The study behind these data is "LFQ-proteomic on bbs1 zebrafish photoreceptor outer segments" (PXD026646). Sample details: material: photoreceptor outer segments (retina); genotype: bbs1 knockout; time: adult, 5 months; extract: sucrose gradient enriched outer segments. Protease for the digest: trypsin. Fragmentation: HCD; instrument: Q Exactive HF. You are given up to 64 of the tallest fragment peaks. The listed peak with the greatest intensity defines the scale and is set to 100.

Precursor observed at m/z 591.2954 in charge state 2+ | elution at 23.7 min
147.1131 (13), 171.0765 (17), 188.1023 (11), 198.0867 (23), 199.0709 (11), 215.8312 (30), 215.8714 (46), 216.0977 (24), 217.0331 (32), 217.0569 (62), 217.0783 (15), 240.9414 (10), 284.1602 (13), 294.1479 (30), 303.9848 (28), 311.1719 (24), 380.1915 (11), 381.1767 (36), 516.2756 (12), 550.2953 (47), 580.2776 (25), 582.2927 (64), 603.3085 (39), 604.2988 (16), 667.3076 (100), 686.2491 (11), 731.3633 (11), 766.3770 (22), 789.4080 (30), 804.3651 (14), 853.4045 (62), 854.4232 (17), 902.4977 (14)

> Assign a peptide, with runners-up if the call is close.
QSISVSSAQM[+15.9949]K
Match confidence: almost certain, 99%

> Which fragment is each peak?
147.1131 -> y1 | 294.1479 -> y2 | 580.2776 -> y5 | 667.3076 -> y6 | 766.3770 -> y7 | 853.4045 -> y8 | 216.0977 -> b2 | 516.2756 -> y5-CH4SO | 603.3085 -> y6-CH4SO | 789.4080 -> y8-CH4SO | 902.4977 -> y9-CH4SO | 198.0867 -> b2-H2O | 199.0709 -> b2-NH3 | 311.1719 -> b3-H2O | 188.1023 -> a2 | 582.2927 -> precursor-H2O²⁺

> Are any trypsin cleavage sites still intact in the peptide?
None present.

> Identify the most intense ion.
At m/z 667.3076 the ion is y6, which denotes the last 6 residues (SSAQMK), charge 1+.

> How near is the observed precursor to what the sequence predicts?
Theoretical m/z 591.2952; mass error +0.4 ppm.

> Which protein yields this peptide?
Carbonic anhydrase (ca2, A0A8M1PBD2), residues 213 to 223.